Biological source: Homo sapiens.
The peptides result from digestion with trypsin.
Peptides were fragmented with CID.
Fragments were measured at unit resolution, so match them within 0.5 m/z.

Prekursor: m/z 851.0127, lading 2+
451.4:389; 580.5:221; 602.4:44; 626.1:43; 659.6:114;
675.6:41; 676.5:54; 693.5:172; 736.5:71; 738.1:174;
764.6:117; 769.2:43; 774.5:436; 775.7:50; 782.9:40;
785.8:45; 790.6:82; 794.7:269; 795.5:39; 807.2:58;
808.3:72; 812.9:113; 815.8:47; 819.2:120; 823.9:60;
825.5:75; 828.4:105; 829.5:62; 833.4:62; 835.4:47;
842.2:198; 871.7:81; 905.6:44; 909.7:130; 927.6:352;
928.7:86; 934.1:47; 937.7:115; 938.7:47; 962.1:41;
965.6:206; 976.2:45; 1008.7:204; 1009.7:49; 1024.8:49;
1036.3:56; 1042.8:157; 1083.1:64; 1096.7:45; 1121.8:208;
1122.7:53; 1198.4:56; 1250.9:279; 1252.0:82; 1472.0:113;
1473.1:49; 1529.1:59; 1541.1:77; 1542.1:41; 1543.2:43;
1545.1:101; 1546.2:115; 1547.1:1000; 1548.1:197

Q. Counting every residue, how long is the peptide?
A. Number of residues: 9.

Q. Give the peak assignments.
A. 451.4 [y1] | 580.5 [y2] | 659.6 [b3] | 675.6 [y3-H2O] | 676.5 [y3-NH3] | 693.5 [y3] | 738.1 [y7(2+)] | 764.6 [y4] | 774.5 [b4] | 775.7 [b4 isotope] | 794.7 [y8(2+)] | 842.2 [p-H2O(2+)] | 909.7 [y5-H2O or a5] | 927.6 [y5] | 928.7 [y5 isotope] | 937.7 [b5] | 938.7 [b5 isotope] | 1008.7 [b6] | 1009.7 [b6 isotope] | 1024.8 [y6-H2O] | 1042.8 [y6] | 1121.8 [b7] | 1122.7 [b7 isotope] | 1250.9 [b8] | 1252.0 [b8 isotope]

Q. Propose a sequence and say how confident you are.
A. (ac)-ALK(tmtpro)DYALEK(tmtpro)
Conf.: high, 99%